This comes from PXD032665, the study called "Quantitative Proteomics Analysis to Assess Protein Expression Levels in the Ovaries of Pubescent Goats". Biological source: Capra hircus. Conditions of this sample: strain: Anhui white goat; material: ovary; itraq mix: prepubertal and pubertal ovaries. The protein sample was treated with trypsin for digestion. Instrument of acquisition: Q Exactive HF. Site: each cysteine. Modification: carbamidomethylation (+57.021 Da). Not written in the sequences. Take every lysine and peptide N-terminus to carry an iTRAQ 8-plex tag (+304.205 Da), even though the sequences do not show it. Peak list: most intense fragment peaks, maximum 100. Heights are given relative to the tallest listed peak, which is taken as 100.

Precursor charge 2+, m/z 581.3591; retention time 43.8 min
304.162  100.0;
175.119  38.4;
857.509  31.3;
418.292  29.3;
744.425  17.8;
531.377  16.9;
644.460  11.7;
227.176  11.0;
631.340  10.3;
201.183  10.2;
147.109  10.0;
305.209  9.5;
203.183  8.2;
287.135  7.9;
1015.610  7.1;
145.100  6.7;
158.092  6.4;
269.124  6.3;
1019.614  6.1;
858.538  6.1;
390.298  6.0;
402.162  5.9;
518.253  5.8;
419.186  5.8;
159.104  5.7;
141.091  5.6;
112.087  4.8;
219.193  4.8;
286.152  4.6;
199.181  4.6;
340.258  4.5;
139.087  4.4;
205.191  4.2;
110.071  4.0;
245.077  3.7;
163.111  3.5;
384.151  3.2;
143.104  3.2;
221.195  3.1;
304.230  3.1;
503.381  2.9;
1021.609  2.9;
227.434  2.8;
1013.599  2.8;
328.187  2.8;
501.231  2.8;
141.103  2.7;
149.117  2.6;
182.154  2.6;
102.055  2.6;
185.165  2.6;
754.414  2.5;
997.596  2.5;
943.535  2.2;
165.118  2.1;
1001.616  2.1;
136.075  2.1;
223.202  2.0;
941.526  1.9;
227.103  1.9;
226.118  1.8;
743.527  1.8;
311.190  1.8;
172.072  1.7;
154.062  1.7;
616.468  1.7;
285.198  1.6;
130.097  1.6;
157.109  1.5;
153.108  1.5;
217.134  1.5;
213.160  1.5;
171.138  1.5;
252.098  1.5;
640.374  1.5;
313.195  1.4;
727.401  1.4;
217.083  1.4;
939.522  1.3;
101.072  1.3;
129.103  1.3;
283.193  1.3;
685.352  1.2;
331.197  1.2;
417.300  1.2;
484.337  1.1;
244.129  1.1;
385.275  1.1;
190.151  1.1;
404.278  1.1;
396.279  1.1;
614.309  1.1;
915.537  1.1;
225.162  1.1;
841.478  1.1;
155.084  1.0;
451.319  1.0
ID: ILLVDER
Confidence in the match: firm, 99%
Alternatives: none
Modifications: only the fixed ones | Monoisotopic mass: 1160.7072 Da | Error: -3.0 ppm | Intensity explained: 61% | Bond coverage: 6 of 6 | Neutral mass: 1160.704 Da | Order taken from the database: none
Peaks accounted for: 102.055 [imm E], 112.087 [imm R-NH3], 157.109 [y1-H2O], 158.092 [y1-NH3], 175.119 [y1], 185.165 [int. LV-CO], 199.181 [int. LL-CO], 213.160 [int. LV], 217.083 [int. DE-CO], 227.176 [int. LL], 245.077 [int. DE], 286.152 [y2-H2O], 287.135 [y2-NH3], 304.162 [y2], 305.209 [whole tag], 328.187 [int. LVD], 390.298 [a1], 402.162 [y3-NH3], 418.292 [b1], 419.186 [y3], 501.231 [y4-NH3], 503.381 [a2], 518.253 [y4], 531.377 [b2], 614.309 [y5-NH3], 616.468 [a3], 631.340 [y5], 644.460 [b3], 727.401 [y6-NH3], 743.527 [b4], 744.425 [y6], 858.538 [b5]